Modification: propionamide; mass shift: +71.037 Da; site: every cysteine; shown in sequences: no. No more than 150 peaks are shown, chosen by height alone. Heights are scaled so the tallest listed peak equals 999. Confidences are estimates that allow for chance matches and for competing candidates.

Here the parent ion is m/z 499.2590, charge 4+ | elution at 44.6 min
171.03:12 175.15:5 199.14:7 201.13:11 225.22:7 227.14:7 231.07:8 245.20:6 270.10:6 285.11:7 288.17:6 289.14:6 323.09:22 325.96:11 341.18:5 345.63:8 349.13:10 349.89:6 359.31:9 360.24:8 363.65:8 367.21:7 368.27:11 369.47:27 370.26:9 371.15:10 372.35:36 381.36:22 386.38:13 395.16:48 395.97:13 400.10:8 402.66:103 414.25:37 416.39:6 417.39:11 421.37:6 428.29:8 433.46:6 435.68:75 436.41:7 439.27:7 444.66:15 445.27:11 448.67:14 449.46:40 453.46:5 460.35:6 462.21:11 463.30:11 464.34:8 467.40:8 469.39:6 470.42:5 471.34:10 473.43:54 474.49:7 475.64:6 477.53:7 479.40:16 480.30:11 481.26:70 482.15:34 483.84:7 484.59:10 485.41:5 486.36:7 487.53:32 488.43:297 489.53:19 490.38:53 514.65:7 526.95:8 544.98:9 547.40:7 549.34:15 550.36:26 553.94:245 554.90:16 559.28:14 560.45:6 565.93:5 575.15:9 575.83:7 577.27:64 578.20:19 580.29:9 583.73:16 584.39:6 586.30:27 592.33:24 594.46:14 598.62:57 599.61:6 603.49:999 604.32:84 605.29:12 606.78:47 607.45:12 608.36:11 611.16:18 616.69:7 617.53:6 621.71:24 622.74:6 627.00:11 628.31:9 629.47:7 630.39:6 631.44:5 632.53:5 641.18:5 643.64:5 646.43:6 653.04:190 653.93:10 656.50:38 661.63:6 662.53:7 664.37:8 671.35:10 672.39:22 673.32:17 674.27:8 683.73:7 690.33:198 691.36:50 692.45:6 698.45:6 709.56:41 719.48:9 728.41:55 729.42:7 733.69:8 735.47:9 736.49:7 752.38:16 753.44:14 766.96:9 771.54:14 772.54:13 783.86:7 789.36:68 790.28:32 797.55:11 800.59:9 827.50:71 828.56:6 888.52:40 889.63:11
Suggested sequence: YGQLDLVVMPEHDRPPK - 99%
Chemical formula: C89H140N24O26S
Theoretical neutral mass: 1993.0091 Da
Share of listed intensity explained: 56%
Bond coverage: 6 of 16
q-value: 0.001
Precursor neutral mass: 1993.007 Da
Order not shown by the fragments: Y1-D5, P10-R14, P15-K17
Assignments: 402.66 = y10³⁺, 488.43 = y8²⁺, 553.94 = y9²⁺, 577.27 = b5, 578.20 = b5 iso1, 603.49 = y10²⁺, 653.04 = y11²⁺, 672.39 = b6-H2O, 690.33 = b6, 691.36 = b6 iso1, 709.56 = y12²⁺, 789.36 = b7, 790.28 = b7 iso1, 827.50 = b14²⁺, 888.52 = b8, 889.63 = b8 iso1

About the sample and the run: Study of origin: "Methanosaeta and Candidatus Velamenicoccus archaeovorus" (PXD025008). The sample: run type: fraction series; organism: Methanosaeta and Candidatus Velamenicoccus archaeovorus (enrichment culture); material: cells; medium: methanogenic medium with limonene as carbon source; extract: 10 000 S pellet (10kS cells); fraction: gel slice 04. The peptides come from proteins digested with trypsin. Spectra were recorded on LTQ Orbitrap Velos using CID fragmentation. The fragment scans are low resolution (about ±0.5 m/z).